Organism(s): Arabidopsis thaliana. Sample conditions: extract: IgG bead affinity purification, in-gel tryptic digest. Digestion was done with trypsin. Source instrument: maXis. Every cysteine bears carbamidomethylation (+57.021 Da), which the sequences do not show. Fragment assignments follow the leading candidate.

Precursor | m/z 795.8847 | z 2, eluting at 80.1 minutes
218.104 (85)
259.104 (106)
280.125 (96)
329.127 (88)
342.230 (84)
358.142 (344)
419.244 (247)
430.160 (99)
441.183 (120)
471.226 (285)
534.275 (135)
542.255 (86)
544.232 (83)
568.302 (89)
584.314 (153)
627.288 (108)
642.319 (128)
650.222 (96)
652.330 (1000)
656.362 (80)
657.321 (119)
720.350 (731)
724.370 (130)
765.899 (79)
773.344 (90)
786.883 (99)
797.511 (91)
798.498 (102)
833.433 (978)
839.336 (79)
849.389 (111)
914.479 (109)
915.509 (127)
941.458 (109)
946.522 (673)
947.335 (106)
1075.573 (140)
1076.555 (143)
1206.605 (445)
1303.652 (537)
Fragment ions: y3 +IMR = 419.244, y4 +D = 534.275, y5 +W = 720.350, y6 +I = 833.433, y7 +I = 946.522, y8 +E = 1075.573, y9 +M = 1206.605, y10 +P = 1303.652, y10 2+ = 652.330, precursor-H2O 2+ = 786.883, internal PME = 358.142, internal PMEI = 471.226, internal PMEII = 584.314
Suggested sequence: TDAPMEIIWDIMR, probability 0.99
PTMs: none; Chemical formula: C70H111N17O21S2; Calculated monoisotopic mass: 1589.7582 Da; Mass error: -2.1 ppm; Intensity explained: 68%; Bonds covered: 8 of 12; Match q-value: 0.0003